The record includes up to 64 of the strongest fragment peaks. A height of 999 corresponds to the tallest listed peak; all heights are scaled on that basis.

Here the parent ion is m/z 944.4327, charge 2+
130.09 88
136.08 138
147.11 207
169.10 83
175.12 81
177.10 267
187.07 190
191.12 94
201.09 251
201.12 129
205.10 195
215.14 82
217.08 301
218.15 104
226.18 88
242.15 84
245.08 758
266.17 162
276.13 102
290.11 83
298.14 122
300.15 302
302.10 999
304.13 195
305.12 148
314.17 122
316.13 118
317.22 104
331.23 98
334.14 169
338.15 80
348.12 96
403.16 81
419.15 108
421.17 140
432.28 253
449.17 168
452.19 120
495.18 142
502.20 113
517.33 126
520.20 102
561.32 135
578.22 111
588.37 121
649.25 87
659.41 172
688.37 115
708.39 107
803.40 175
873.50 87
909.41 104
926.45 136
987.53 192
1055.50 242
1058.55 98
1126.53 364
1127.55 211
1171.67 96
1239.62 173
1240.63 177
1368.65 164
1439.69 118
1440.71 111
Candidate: DEGFAELAEW[+31.9898]FETLAK
Est. probability: 0.90
Calculated mass: 1886.8574 Da | Error: -3.5 ppm | Matched intensity: 64% | Protein match: Rubrerythrin (rbr, A0A0K2GJA4) | Organism: Nitrospira moscoviensis | Neutral mass: 1886.851 Da | Residues the ladder does not order: D1-E2
Fragment annotation: y1-NH3 at 130.09, y1 at 147.11, int GF-CO at 177.10, int EG at 187.07, int AE at 201.09, y2-NH3 at 201.12, int GF at 205.10, int TL at 215.14, a2 at 217.08, y2 at 218.15, b2 at 245.08, int GFA at 276.13, b3 at 302.10, int AEL at 314.17, int EGF-H2O at 316.13, y3 at 331.23, int EGF at 334.14, int EW[+31.9898] at 348.12, int AEW[+31.9898] at 419.15, a4 at 421.17, y4 at 432.28, b4 at 449.17, int EW[+31.9898]F at 495.18, b5 at 520.20, y5 at 561.32, b6 at 649.25, y6 at 708.39, y7 at 926.45, y8 at 1055.50, y9 at 1126.53, y10 at 1239.62, y10 iso1 at 1240.63, y11 at 1368.65, y12 at 1439.69

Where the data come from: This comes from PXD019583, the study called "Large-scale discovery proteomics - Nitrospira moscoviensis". Taxonomy: Nitrospira moscoviensis. Recorded for this sample: run type: fraction series; strain: M-1; genome: NZ_CP011801.1; material: cells; medium: NOB mineral salts medium with nitrite; setting: membrane bioreactor, steady state; extract: soluble protein fraction, high pH reversed-phase fractionated; fraction: high pH fraction 6. The proteins had been digested by trypsin. The peptides were measured on Q Exactive.